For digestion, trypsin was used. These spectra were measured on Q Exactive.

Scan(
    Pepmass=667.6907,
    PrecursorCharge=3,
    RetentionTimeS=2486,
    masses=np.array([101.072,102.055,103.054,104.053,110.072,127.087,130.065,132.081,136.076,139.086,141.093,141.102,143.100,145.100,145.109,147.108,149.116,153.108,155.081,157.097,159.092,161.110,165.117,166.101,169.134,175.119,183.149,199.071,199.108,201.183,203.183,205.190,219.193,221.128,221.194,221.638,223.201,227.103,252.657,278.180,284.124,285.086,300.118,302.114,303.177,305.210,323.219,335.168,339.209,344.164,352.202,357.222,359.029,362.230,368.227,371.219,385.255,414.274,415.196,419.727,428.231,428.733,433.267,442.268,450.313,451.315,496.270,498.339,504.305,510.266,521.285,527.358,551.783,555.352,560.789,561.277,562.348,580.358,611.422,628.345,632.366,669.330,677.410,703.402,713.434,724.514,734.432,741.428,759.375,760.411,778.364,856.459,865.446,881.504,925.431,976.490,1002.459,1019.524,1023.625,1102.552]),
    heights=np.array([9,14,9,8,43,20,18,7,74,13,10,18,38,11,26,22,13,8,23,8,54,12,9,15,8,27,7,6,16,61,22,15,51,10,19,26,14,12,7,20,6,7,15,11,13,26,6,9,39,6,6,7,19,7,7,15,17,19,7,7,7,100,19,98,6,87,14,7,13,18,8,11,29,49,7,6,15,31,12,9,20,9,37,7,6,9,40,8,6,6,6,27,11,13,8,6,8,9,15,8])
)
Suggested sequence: [+304.2054]-HLWDYTFGPEK[+304.2054] (99%)
PTMs: an iTRAQ 8-plex tag on the N-terminus and an iTRAQ 8-plex tag on K11 | Formula: C81[13C]14H137N21[15N]2O24 | Theoretical neutral mass: 2000.0617 Da | Matched intensity: 55% | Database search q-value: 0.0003 | Order not shown by the fragments: none
Fragment matches: b_4++ (428.733) | b_1 (442.268) | y_1 (451.315) | Imm-Y (136.076) | Imm-W (159.092) | b_2 (555.352) | Imm-H (110.072) | y_4 (734.432) | y_3++ (339.209) | y_3 (677.410) | y_2 (580.358) | b_6-H2O++ (551.783) | b_4 (856.459) | cleaved tag (305.210) | b_1++ (221.638) | int. GP (155.081) | int. GP-CO (127.087) | b_2++ (278.180) | a_1 (414.274) | b_5++ (510.266) | int. PE-CO (199.108) | b_3++ (371.219) | y_2-H2O (562.348) | Imm-E (102.055) | y_5 (881.504) | int. PE (227.103) | a_2 (527.358) | int. WD (302.114) | b_5 (1019.524) | b_6-H2O (1102.552) | b_3 (741.428) | int. LWD (415.196) | b_6++ (560.789) | b_4-H2O++ (419.727) | int. GPE (284.124) | a_3 (713.434)